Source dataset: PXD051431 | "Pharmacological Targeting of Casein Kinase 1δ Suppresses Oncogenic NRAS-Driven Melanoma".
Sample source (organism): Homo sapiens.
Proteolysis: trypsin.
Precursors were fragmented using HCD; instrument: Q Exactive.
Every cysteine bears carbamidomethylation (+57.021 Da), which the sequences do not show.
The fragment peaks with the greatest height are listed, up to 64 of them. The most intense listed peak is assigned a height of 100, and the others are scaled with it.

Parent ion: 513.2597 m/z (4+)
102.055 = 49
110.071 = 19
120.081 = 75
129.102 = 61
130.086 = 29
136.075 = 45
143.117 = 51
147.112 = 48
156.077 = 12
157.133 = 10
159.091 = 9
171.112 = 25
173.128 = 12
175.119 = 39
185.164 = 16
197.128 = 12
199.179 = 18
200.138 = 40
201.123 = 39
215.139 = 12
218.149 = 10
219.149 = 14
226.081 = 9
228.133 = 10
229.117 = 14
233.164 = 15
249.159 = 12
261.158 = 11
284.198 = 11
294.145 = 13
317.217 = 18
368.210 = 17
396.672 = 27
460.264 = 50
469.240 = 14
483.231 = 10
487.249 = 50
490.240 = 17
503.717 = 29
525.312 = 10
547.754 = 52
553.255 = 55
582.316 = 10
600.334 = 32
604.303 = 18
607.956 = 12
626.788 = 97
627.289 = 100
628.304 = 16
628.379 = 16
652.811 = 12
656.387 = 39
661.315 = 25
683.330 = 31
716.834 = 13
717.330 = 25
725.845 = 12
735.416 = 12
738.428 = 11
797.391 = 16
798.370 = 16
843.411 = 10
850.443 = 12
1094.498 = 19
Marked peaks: b3-H2O²⁺ = 120.081, y1-H2O = 129.102, y9²⁺ = 547.754, b5 = 487.249, imm(E) = 102.055, y1 = 147.112, b2 = 200.138, b6 = 600.334, y1-NH3 = 130.086, y12-NH3²⁺ = 717.330, y11²⁺ = 661.315, y9 = 1094.498, y3 = 317.217, y10²⁺ = 604.303, y8²⁺ = 490.240, y6²⁺ = 368.210, b5-H2O = 469.240, y12-H2O²⁺ = 716.834, y11-NH3²⁺ = 652.811, y12²⁺ = 725.845, y7 = 850.443, y6 = 735.416, b6-H2O = 582.316, b8 = 843.411
Possible identities:
* KAGTQ(deam)IENIDEDFRDGLK | 95%
PTMs: deamidation on Q5
Precursor error: +4.0 ppm
Explained intensity: 41%
Cleavages seen: 11 of 17
Organism: Homo sapiens
Residues the ladder does not order: K1-A2, G3-Q5, F13-D15, G16-L17